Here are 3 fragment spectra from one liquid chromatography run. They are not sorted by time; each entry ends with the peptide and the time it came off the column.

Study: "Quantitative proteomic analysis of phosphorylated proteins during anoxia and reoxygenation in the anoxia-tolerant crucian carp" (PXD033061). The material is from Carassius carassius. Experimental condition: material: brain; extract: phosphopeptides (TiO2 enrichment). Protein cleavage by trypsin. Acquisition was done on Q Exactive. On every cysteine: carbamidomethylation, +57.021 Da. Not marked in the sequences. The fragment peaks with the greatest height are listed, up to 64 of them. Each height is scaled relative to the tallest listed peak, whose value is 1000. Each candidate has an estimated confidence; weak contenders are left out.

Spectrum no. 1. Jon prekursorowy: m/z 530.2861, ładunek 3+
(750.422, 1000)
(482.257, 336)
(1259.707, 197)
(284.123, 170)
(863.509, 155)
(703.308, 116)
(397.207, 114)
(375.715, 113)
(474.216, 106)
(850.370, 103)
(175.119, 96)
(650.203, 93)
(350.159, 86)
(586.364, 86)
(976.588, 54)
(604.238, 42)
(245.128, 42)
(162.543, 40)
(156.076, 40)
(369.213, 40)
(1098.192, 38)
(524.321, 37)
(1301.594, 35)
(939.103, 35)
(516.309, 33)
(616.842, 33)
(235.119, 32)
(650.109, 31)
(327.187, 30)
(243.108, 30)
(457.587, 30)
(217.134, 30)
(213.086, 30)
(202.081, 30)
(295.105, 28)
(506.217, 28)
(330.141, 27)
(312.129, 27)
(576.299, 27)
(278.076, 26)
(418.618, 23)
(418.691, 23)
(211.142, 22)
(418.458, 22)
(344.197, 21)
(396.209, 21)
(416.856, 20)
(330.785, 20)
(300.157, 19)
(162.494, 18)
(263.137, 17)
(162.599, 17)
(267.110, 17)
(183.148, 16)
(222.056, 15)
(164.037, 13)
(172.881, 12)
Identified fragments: 175.119 y1+ +R; 516.309 y4+ +LLD; 327.187 y5++ +H; 750.422 y6+ +P; 375.715 y6++; 863.509 y7+ +L; 976.588 y8+ +L; 524.321 y9++ +A; 1259.707 y11+ +PD; 202.081 b2+ +NS; 330.141 b3+ +Q; 312.129 b3-H2O+; 183.148 internal LP-CO; 211.142 internal LP; 213.086 internal PD; 235.119 internal PH; 284.123 internal PDA; 300.157 internal DAL; 397.207 internal PDAL
Candidate sequences:
1) NSQPDALLPHLLDR, probability 0.99
Elution time: 95.3 minutes

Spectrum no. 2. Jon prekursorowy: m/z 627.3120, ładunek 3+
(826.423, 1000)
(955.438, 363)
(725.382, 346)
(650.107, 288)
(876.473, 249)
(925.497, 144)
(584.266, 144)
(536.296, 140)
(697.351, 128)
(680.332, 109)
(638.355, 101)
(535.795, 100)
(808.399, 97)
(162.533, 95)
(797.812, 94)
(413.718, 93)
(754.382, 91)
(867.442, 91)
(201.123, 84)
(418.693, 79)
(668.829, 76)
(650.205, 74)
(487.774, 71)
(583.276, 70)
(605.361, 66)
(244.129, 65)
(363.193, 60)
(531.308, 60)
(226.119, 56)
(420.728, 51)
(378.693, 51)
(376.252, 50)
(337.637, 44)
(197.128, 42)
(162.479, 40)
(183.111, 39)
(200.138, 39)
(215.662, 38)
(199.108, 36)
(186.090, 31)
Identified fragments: 376.252 y3+ +KTK; 638.355 y5+ +FD; 725.382 y6+ +S; 363.193 y6++; 826.423 y7+ +T; 413.718 y7++; 925.497 y8+ +V; 754.382 y13++; 584.266 b5+; 697.351 b6+ +L; 955.438 b8+ +EE; 867.442 y15-NH3++; 680.332 b6-NH3+; 183.111 internal VT-H2O; 201.123 internal VT; 244.129 internal DK
Candidate sequences:
1) [+42.0106]-SDKPNLEEVTSFDKTK, probability 0.99
Elution time: 69.3 minutes

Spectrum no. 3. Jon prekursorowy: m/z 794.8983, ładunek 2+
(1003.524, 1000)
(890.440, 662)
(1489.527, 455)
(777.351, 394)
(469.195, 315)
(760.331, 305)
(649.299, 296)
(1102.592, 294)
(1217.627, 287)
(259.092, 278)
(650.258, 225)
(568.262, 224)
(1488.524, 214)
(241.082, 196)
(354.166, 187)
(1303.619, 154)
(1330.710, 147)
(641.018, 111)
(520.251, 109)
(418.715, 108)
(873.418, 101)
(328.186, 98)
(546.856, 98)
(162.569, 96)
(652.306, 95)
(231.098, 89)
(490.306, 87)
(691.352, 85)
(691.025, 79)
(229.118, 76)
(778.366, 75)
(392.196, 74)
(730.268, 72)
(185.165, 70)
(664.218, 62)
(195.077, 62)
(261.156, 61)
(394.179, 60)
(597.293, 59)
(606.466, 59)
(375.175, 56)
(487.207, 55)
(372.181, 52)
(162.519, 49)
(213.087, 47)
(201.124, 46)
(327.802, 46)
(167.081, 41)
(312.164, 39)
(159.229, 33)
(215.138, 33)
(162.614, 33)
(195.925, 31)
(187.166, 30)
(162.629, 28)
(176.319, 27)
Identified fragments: 261.156 y2+ +NK; 392.196 y3+ +M; 520.251 y4+ +Q; 649.299 y5+ +E; 777.351 y6+ +Q; 890.440 y7+ +I; 1003.524 y8+ +L; 1102.592 y9+ +V; 1217.627 y10+ +D; 1330.710 y11+ +L; 259.092 b2+ +EE; 372.181 b3+ +L; 487.207 b4+ +D; 375.175 y3-NH3+; 760.331 y6-NH3+; 873.418 y7-NH3+; 241.082 b2-H2O+; 354.166 b3-H2O+; 469.195 b4-H2O+; 568.262 b5-H2O+; 231.098 a2+; 201.124 internal LD-CO; 229.118 internal LD; 328.186 internal LDV
Candidate sequences:
1) EELDVLIQEQMNK, probability 0.99
Elution time: 109.2 minutes